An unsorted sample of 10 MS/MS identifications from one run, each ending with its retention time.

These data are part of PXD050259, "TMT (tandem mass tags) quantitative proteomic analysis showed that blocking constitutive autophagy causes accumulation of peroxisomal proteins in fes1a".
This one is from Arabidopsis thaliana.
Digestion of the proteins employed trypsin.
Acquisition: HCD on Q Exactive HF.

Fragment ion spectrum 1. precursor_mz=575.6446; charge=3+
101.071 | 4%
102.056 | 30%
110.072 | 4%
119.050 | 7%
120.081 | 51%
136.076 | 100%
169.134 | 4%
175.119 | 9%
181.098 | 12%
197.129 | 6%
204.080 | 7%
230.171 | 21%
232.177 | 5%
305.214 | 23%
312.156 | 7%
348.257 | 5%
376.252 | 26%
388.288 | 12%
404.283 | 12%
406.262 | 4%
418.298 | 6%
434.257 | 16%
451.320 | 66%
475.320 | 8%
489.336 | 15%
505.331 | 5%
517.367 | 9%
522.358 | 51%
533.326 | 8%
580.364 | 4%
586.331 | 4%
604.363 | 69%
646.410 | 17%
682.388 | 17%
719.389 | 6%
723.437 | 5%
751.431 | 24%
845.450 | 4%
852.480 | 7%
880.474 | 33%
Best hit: (tmtpro)-AIDFEYC(cam)AK(tmtpro)
Confidence: firm, 99%
Matched peaks:
101.071 | 4% ?
102.056 | 30% Imm-E
110.072 | 4% ?
119.050 | 7% ?
120.081 | 51% Imm-F
136.076 | 100% Imm-Y
169.134 | 4% ?
175.119 | 9% ?
181.098 | 12% ?
197.129 | 6% ?
204.080 | 7% ?
230.171 | 21% ?
232.177 | 5% ?
305.214 | 23% whole tag
312.156 | 7% ?
348.257 | 5% a1
376.252 | 26% b1
388.288 | 12% ?
404.283 | 12% ?
406.262 | 4% ?
418.298 | 6% ?
434.257 | 16% ?
451.320 | 66% y1
475.320 | 8% ?
489.336 | 15% b2
505.331 | 5% y2-NH3
517.367 | 9% ?
522.358 | 51% y2
533.326 | 8% ?
580.364 | 4% ?
586.331 | 4% ?
604.363 | 69% b3
646.410 | 17% ?
682.388 | 17% y3
719.389 | 6% ?
723.437 | 5% a4
751.431 | 24% b4
845.450 | 4% y4
852.480 | 7% a5
880.474 | 33% b5
Elution time: 65.4 minutes

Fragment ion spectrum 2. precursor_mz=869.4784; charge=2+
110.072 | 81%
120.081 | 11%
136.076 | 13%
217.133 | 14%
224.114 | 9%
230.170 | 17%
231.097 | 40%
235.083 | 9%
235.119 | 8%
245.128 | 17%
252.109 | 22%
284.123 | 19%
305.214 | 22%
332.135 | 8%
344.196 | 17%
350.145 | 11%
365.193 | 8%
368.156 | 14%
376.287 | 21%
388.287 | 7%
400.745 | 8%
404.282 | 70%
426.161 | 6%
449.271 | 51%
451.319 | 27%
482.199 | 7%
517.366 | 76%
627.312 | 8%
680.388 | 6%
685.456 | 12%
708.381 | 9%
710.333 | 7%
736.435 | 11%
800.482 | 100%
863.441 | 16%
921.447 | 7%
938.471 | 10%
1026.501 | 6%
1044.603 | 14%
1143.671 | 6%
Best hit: (tmtpro)-VLPADPFVINHPD
Confidence: firm, 99%
Matched peaks:
110.072 | 81% Imm-H
120.081 | 11% Imm-F
136.076 | 13% ?
217.133 | 14% internal-PF-CO
224.114 | 9% internal-NH-CO
230.170 | 17% ?
231.097 | 40% y2
235.083 | 9% ?
235.119 | 8% internal-HP
245.128 | 17% internal-PF
252.109 | 22% internal-NH
284.123 | 19% internal-PAD
305.214 | 22% whole tag
332.135 | 8% ?
344.196 | 17% internal-PFV
350.145 | 11% y3-H2O
365.193 | 8% internal-INH
368.156 | 14% y3
376.287 | 21% a1
388.287 | 7% ?
400.745 | 8% ?
404.282 | 70% b1
426.161 | 6% ?
449.271 | 51% ?
451.319 | 27% ?
482.199 | 7% y4
517.366 | 76% b2
627.312 | 8% internal-PADPFV
680.388 | 6% ?
685.456 | 12% b4
708.381 | 9% internal-PFVINH
710.333 | 7% ?
736.435 | 11% ?
800.482 | 100% b5
863.441 | 16% ?
921.447 | 7% y8-NH3
938.471 | 10% y8
1026.501 | 6% ?
1044.603 | 14% b7
1143.671 | 6% b8
Elution time: 76.1 minutes

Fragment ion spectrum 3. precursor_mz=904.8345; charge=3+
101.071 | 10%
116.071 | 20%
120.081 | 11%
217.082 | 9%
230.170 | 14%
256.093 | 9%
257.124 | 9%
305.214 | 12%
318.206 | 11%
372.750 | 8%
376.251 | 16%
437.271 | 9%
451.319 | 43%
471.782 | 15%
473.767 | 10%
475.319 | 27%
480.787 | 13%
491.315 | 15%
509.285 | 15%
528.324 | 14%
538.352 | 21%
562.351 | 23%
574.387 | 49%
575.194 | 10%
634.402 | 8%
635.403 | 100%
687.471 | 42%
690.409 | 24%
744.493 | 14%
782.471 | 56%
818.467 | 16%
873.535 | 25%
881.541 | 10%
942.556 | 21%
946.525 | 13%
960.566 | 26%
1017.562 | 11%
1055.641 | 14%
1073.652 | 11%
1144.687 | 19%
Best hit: (tmtpro)-AVVLGESLASEENDLVFPSK(tmtpro)
Confidence: firm, 99%
Matched peaks:
101.071 | 10% ?
116.071 | 20% ?
120.081 | 11% Imm-F
217.082 | 9% internal-ES
230.170 | 14% ?
256.093 | 9% ?
257.124 | 9% ?
305.214 | 12% whole tag
318.206 | 11% y3²⁺
372.750 | 8% ?
376.251 | 16% b1
437.271 | 9% ?
451.319 | 43% y1
471.782 | 15% ?
473.767 | 10% ?
475.319 | 27% b2
480.787 | 13% ?
491.315 | 15% ?
509.285 | 15% ?
528.324 | 14% ?
538.352 | 21% y2
562.351 | 23% ?
574.387 | 49% b3
575.194 | 10% ?
634.402 | 8% ?
635.403 | 100% y3
687.471 | 42% b4
690.409 | 24% ?
744.493 | 14% b5
782.471 | 56% y4
818.467 | 16% ?
873.535 | 25% b6
881.541 | 10% y5
942.556 | 21% b7-H2O
946.525 | 13% ?
960.566 | 26% b7
1017.562 | 11% ?
1055.641 | 14% b8-H2O
1073.652 | 11% b8
1144.687 | 19% b9
Elution time: 77.8 minutes

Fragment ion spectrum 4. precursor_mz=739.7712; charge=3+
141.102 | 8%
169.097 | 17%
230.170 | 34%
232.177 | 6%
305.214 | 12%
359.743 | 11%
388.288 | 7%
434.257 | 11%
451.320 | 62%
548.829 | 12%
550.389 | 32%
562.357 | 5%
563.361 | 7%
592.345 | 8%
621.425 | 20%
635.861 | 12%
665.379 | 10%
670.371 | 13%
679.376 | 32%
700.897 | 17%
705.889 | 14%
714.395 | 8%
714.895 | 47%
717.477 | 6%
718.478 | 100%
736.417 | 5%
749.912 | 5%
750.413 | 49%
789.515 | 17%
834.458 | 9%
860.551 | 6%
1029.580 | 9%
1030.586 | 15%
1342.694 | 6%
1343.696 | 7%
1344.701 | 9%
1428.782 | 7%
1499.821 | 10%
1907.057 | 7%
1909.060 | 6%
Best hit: (tmtpro)-EK(tmtpro)TESSSAAPAVK(tmtpro)
Confidence: firm, 99%
Matched peaks:
141.102 | 8% internal-AP-CO
169.097 | 17% internal-AP
230.170 | 34% ?
232.177 | 6% ?
305.214 | 12% whole tag
359.743 | 11% y4²⁺
388.288 | 7% ?
434.257 | 11% b1
451.320 | 62% y1
548.829 | 12% b4²⁺
550.389 | 32% y2
562.357 | 5% ?
563.361 | 7% ?
592.345 | 8% b5²⁺
621.425 | 20% y3
635.861 | 12% b6²⁺
665.379 | 10% ?
670.371 | 13% b7-H2O²⁺
679.376 | 32% b7²⁺
700.897 | 17% ?
705.889 | 14% b8-H2O²⁺
714.395 | 8% ?
714.895 | 47% b8²⁺
717.477 | 6% ?
718.478 | 100% y4
736.417 | 5% ?
749.912 | 5% ?
750.413 | 49% b9²⁺
789.515 | 17% y5
834.458 | 9% b11²⁺
860.551 | 6% y6
1029.580 | 9% ?
1030.586 | 15% ?
1342.694 | 6% ?
1343.696 | 7% ?
1344.701 | 9% ?
1428.782 | 7% b8
1499.821 | 10% b9
1907.057 | 7% ?
1909.060 | 6% ?
Elution time: 30.2 minutes

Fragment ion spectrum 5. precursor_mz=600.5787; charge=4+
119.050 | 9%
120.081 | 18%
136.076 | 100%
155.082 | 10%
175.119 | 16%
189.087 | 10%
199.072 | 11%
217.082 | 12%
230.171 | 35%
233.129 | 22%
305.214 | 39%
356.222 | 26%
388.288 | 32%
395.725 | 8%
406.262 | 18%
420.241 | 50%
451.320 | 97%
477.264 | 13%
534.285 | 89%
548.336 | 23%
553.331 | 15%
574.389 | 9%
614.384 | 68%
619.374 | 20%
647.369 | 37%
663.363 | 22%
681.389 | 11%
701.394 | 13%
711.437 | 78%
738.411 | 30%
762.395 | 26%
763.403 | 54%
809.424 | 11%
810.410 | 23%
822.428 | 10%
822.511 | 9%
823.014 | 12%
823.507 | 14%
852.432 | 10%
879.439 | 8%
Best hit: (tmtpro)-N(deam)GGIDTDK(tmtpro)DYPYK(tmtpro)
Confidence: firm, 99%
Matched peaks:
119.050 | 9% ?
120.081 | 18% ?
136.076 | 100% Imm-Y
155.082 | 10% ?
175.119 | 16% ?
189.087 | 10% internal-DT-CO
199.072 | 11% internal-DT-H2O
217.082 | 12% internal-DT
230.171 | 35% ?
233.129 | 22% ?
305.214 | 39% whole tag
356.222 | 26% y3²⁺
388.288 | 32% ?
395.725 | 8% ?
406.262 | 18% ?
420.241 | 50% b1
451.320 | 97% y1
477.264 | 13% b2
534.285 | 89% b3
548.336 | 23% internal-DK(tmtpro)
553.331 | 15% ?
574.389 | 9% ?
614.384 | 68% y2
619.374 | 20% a4
647.369 | 37% b4
663.363 | 22% internal-DK(tmtpro)D
681.389 | 11% ?
701.394 | 13% ?
711.437 | 78% y3
738.411 | 30% ?
762.395 | 26% b5
763.403 | 54% b9²⁺
809.424 | 11% ?
810.410 | 23% ?
822.428 | 10% ?
822.511 | 9% ?
823.014 | 12% ?
823.507 | 14% ?
852.432 | 10% ?
879.439 | 8% ?
Elution time: 50.0 minutes

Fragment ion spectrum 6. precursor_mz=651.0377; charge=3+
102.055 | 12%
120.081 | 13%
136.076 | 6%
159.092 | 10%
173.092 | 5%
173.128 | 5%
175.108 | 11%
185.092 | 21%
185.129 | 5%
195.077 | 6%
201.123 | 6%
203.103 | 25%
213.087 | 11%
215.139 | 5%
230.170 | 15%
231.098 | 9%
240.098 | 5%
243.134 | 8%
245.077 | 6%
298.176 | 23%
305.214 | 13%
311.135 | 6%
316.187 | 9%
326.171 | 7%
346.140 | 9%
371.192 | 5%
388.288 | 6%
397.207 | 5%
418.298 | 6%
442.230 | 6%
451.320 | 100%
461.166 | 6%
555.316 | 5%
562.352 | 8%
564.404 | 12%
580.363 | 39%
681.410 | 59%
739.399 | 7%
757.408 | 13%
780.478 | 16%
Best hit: TTLLEQALETAVTEK(tmtpro)
Confidence: firm, 99%
Matched peaks:
102.055 | 12% Imm-E
120.081 | 13% ?
136.076 | 6% ?
159.092 | 10% ?
173.092 | 5% internal-TA
173.128 | 5% internal-VT-CO
175.108 | 11% a2
185.092 | 21% b2-H2O
185.129 | 5% internal-AL
195.077 | 6% ?
201.123 | 6% internal-VT
203.103 | 25% b2
213.087 | 11% internal-ET-H2O
215.139 | 5% internal-TL
230.170 | 15% ?
231.098 | 9% internal-ET
240.098 | 5% ?
243.134 | 8% internal-LE
245.077 | 6% ?
298.176 | 23% b3-H2O
305.214 | 13% whole tag
311.135 | 6% ?
316.187 | 9% b3
326.171 | 7% ?
346.140 | 9% ?
371.192 | 5% internal-LEQ
388.288 | 6% ?
397.207 | 5% ?
418.298 | 6% ?
442.230 | 6% internal-LEQA
451.320 | 100% y1
461.166 | 6% ?
555.316 | 5% ?
562.352 | 8% y2-H2O
564.404 | 12% ?
580.363 | 39% y2
681.410 | 59% y3
739.399 | 7% b7-H2O
757.408 | 13% b7
780.478 | 16% y4
Elution time: 79.6 minutes

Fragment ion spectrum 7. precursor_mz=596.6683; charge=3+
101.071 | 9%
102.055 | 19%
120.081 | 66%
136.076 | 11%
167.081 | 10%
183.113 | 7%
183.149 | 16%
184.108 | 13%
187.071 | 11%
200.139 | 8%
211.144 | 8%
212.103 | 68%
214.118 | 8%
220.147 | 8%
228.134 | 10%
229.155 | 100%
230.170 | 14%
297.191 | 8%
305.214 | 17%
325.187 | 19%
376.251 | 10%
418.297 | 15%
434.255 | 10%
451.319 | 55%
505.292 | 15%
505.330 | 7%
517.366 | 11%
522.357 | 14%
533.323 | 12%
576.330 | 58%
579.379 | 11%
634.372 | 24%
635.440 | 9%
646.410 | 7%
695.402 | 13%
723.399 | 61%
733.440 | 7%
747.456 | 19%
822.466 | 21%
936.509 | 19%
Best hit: (tmtpro)-AEAFVNLGEPNIPI
Confidence: firm, 99%
Matched peaks:
101.071 | 9% ?
102.055 | 19% Imm-E
120.081 | 66% Imm-F
136.076 | 11% ?
167.081 | 10% ?
183.113 | 7% ?
183.149 | 16% ?
184.108 | 13% internal-PN-CO
187.071 | 11% internal-GE
200.139 | 8% internal-NL-CO
211.144 | 8% y2-H2O
212.103 | 68% internal-PN
214.118 | 8% internal-VN
220.147 | 8% ?
228.134 | 10% internal-NL
229.155 | 100% y2
230.170 | 14% ?
297.191 | 8% ?
305.214 | 17% whole tag
325.187 | 19% internal-PNI
376.251 | 10% b1
418.297 | 15% ?
434.255 | 10% ?
451.319 | 55% ?
505.292 | 15% b2
505.330 | 7% ?
517.366 | 11% ?
522.357 | 14% ?
533.323 | 12% ?
576.330 | 58% b3
579.379 | 11% ?
634.372 | 24% ?
635.440 | 9% ?
646.410 | 7% ?
695.402 | 13% a4
723.399 | 61% b4
733.440 | 7% ?
747.456 | 19% ?
822.466 | 21% b5
936.509 | 19% b6
Elution time: 79.4 minutes

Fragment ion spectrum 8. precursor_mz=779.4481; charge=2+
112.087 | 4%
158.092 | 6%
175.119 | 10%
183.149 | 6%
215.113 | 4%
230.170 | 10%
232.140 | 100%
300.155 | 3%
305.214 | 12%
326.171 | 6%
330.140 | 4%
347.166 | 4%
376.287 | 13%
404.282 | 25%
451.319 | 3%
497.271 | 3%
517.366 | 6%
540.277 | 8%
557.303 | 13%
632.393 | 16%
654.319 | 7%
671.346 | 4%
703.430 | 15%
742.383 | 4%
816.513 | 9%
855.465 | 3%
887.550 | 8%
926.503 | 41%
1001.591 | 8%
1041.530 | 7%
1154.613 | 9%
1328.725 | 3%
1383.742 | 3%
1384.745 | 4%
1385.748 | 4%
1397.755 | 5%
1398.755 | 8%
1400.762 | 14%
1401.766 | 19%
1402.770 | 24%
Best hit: (tmtpro)-VIN(deam)ALANPIDGR
Confidence: firm, 99%
Matched peaks:
112.087 | 4% Imm-R-NH3
158.092 | 6% y1-NH3
175.119 | 10% y1
183.149 | 6% ?
215.113 | 4% y2-NH3
230.170 | 10% ?
232.140 | 100% y2
300.155 | 3% internal-IN(deam)A
305.214 | 12% whole tag
326.171 | 6% internal-PID
330.140 | 4% y3-NH3
347.166 | 4% y3
376.287 | 13% a1
404.282 | 25% b1
451.319 | 3% ?
497.271 | 3% ?
517.366 | 6% b2
540.277 | 8% y5-NH3
557.303 | 13% y5
632.393 | 16% b3
654.319 | 7% y6-NH3
671.346 | 4% y6
703.430 | 15% b4
742.383 | 4% y7
816.513 | 9% b5
855.465 | 3% y8
887.550 | 8% b6
926.503 | 41% y9
1001.591 | 8% b7
1041.530 | 7% y10
1154.613 | 9% y11
1328.725 | 3% ?
1383.742 | 3% ?
1384.745 | 4% ?
1385.748 | 4% ?
1397.755 | 5% ?
1398.755 | 8% ?
1400.762 | 14% ?
1401.766 | 19% ?
1402.770 | 24% ?
Elution time: 74.4 minutes

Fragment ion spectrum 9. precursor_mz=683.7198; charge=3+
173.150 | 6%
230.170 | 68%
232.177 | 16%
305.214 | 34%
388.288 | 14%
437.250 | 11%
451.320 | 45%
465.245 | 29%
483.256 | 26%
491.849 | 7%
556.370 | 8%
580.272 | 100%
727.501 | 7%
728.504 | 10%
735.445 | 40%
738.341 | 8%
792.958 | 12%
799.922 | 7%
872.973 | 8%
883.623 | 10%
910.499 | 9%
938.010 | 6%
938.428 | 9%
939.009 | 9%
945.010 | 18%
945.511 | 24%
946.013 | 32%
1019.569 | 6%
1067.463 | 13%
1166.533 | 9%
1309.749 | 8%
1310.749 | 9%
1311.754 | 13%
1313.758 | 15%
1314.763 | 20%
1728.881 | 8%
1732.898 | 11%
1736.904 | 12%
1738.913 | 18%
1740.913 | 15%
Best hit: (tmtpro)-C(cam)N(deam)GTAEEVK(tmtpro)K(tmtpro)
Confidence: firm, 99%
Matched peaks:
173.150 | 6% ?
230.170 | 68% ?
232.177 | 16% ?
305.214 | 34% whole tag
388.288 | 14% ?
437.250 | 11% a1
451.320 | 45% y1
465.245 | 29% b1
483.256 | 26% ?
491.849 | 7% y3²⁺
556.370 | 8% y4²⁺
580.272 | 100% b2
727.501 | 7% ?
728.504 | 10% ?
735.445 | 40% y8²⁺
738.341 | 8% b4
792.958 | 12% y9²⁺
799.922 | 7% b9²⁺
872.973 | 8% ?
883.623 | 10% y2
910.499 | 9% ?
938.010 | 6% ?
938.428 | 9% b6
939.009 | 9% ?
945.010 | 18% ?
945.511 | 24% ?
946.013 | 32% ?
1019.569 | 6% ?
1067.463 | 13% b7
1166.533 | 9% b8
1309.749 | 8% ?
1310.749 | 9% ?
1311.754 | 13% ?
1313.758 | 15% ?
1314.763 | 20% ?
1728.881 | 8% ?
1732.898 | 11% ?
1736.904 | 12% ?
1738.913 | 18% ?
1740.913 | 15% ?
Elution time: 33.1 minutes

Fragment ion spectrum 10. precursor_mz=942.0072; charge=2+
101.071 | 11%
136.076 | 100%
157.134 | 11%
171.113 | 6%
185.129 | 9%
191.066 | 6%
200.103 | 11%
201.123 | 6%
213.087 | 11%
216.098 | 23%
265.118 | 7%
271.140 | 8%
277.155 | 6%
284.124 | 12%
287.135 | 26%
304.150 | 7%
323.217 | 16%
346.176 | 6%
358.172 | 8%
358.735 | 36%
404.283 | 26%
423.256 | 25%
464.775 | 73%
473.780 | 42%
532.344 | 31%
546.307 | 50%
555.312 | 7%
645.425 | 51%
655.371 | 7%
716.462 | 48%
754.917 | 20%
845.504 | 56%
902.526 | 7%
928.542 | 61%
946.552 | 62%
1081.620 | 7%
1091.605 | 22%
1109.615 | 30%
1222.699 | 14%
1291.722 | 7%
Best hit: (tmtpro)-VQLAETYLSQAALGD
Confidence: firm, 99%
Matched peaks:
101.071 | 11% Imm-Q
136.076 | 100% Imm-Y
157.134 | 11% internal-LA-CO
171.113 | 6% internal-LG
185.129 | 9% internal-LA
191.066 | 6% y2
200.103 | 11% internal-QA
201.123 | 6% internal-LS
213.087 | 11% ?
216.098 | 23% internal-SQ
265.118 | 7% internal-TY
271.140 | 8% internal-QAA
277.155 | 6% internal-YL
284.124 | 12% ?
287.135 | 26% internal-SQA
304.150 | 7% y3
323.217 | 16% ?
346.176 | 6% ?
358.172 | 8% internal-SQAA
358.735 | 36% ?
404.283 | 26% b1
423.256 | 25% ?
464.775 | 73% ?
473.780 | 42% ?
532.344 | 31% b2
546.307 | 50% ?
555.312 | 7% ?
645.425 | 51% b3
655.371 | 7% ?
716.462 | 48% b4
754.917 | 20% ?
845.504 | 56% b5
902.526 | 7% ?
928.542 | 61% b6-H2O
946.552 | 62% b6
1081.620 | 7% a7
1091.605 | 22% b7-H2O
1109.615 | 30% b7
1222.699 | 14% b8
1291.722 | 7% b9-H2O
Elution time: 79.1 minutes